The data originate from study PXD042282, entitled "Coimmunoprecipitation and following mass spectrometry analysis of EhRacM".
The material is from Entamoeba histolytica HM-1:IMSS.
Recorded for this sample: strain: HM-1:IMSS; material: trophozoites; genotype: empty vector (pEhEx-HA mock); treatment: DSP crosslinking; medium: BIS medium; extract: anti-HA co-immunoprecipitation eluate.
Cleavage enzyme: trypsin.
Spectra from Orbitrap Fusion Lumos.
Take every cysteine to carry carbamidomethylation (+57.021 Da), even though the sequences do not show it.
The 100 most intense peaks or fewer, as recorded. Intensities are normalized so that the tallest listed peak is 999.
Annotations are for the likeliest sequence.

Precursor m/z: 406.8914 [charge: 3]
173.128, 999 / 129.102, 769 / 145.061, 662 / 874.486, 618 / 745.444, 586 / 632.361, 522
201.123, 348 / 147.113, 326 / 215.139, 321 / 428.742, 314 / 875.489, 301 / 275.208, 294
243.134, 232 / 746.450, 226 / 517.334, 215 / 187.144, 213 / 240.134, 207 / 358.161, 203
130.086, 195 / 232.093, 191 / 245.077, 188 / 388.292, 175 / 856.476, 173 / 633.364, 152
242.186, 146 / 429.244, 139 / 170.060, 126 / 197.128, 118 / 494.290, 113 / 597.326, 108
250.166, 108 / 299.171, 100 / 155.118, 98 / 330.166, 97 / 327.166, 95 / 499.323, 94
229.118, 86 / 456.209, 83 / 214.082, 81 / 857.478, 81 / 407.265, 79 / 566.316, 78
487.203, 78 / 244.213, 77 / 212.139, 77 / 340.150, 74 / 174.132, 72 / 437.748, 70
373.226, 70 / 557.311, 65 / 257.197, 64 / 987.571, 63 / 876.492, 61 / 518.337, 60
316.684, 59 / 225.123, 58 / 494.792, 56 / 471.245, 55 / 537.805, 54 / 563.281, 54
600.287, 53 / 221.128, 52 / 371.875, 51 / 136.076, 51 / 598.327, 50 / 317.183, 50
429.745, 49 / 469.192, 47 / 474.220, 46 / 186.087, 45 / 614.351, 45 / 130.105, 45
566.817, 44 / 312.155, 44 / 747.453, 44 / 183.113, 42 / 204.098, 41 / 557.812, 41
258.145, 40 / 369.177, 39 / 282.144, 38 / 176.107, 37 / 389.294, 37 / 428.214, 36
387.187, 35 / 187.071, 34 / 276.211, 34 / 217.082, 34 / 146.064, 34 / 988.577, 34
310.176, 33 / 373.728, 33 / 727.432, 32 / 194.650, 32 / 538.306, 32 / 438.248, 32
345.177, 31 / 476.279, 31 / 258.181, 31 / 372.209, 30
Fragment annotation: 173.128 (internal-SL-28) | 129.102 (y1-18) | 145.061 (b2) | 874.486 (y7) | 745.444 (y6) | 632.361 (y5) | 201.123 (internal-SL) | 147.113 (y1) | 215.139 (internal-LE-28) | 428.742 (y7-18(2+)) | 875.489 (y7 M+1) | 275.208 (y2) | 243.134 (internal-LE) | 746.450 (y6 M+1) | 517.334 (y4) | 240.134 (internal-GSL-18) | 358.161 (internal-ELD) | 130.086 (y1-17) | 232.093 (b3) | 245.077 (internal-DE) | 388.292 (y3) | 856.476 (y7-18) | 633.364 (y5 M+1) | 242.186 (internal-LK) | 429.244 (y7-18(2+) M+1) | 494.290 (y8(2+)) | 250.166 (y4-18(2+)) | 330.166 (internal-SLE) | 327.166 (b4-18) | 499.323 (y4-18) | 229.118 (internal-LD) | 456.209 (b5-18) | 214.082 (b3-18) | 857.478 (y7-18 M+1) | 566.316 (y10(2+)) | 487.203 (internal-ELDE) | 340.150 (internal-ELD-18) | 174.132 (internal-SL-28 M+1) | 437.748 (y7(2+)) | 373.226 (y6(2+)) | 557.311 (y10-18(2+)) | 257.197 (y2-18) | 987.571 (y8) | 876.492 (y7 M+2) | 518.337 (y4 M+1) | 316.684 (y5(2+)) | 225.123 (internal-LE-18) | 494.792 (y8(2+) M+1) | 471.245 (internal-LELD) | 537.805 (y9(2+)) | 317.183 (a4) | 429.745 (y7-18(2+) M+2) | 474.220 (b5) | 614.351 (y5-18) | 130.105 (y1-18 M+1) | 566.817 (y10(2+) M+1) | 312.155 (internal-SLE-18) | 747.453 (y6 M+2) | 183.113 (internal-SL-18) | 204.098 (a3) | 557.812 (y10-18(2+) M+1) | 258.145 (internal-GSL) | 389.294 (y3 M+1) | 387.187 (internal-GSLE) | 276.211 (y2 M+1) | 217.082 (internal-DE-28) | 146.064 (b2 M+1) | 988.577 (y8 M+1) | 373.728 (y6(2+) M+1) | 727.432 (y6-18) | 194.650 (y3(2+)) | 538.306 (y9(2+) M+1) | 438.248 (y7(2+) M+1) | 345.177 (b4) | 258.181 (y2-17)
ID: SGSLELDELKK
Probability correct: 99%
Formula: C52H91N13O20; Mass error: +1.7 ppm; Intensity explained: 87%; Bond coverage: 10 of 10; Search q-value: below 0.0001; Source protein: Grainin 1 (EHI_167300, C4MAF9); Location: 60-70; Organism: Entamoeba histolytica; Order not fixed by the main ion series: none